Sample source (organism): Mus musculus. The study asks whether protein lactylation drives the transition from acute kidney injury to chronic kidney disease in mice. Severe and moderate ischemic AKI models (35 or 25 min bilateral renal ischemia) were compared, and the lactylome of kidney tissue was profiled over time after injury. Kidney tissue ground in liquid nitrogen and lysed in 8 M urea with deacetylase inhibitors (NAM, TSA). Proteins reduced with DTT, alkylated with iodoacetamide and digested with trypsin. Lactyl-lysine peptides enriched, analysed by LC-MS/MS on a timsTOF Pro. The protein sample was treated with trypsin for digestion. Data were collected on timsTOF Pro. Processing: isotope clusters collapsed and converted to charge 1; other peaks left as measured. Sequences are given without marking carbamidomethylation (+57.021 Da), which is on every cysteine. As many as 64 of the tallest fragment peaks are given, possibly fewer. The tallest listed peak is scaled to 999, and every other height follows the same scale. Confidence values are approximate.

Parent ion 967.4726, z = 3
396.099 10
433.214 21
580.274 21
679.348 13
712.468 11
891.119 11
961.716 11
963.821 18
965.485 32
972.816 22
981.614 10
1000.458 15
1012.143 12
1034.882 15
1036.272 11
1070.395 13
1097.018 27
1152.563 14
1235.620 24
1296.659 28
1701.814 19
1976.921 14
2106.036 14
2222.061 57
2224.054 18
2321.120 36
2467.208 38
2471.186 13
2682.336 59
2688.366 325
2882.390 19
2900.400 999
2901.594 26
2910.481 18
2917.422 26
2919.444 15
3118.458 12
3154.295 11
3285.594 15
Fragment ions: 1296.659 = y11, 2222.061 = y20, 2321.120 = y21, 2682.336 = y23, 433.214 = b3, 580.274 = b4, 679.348 = b5, 1701.814 = b15, 1152.563 = y21-17^2, 2900.400 = precursor
Best candidate: SMK[hydroxyisobutyryl]FVDGLMIHSGDPVNYYVDTAVR
Assignment confidence: low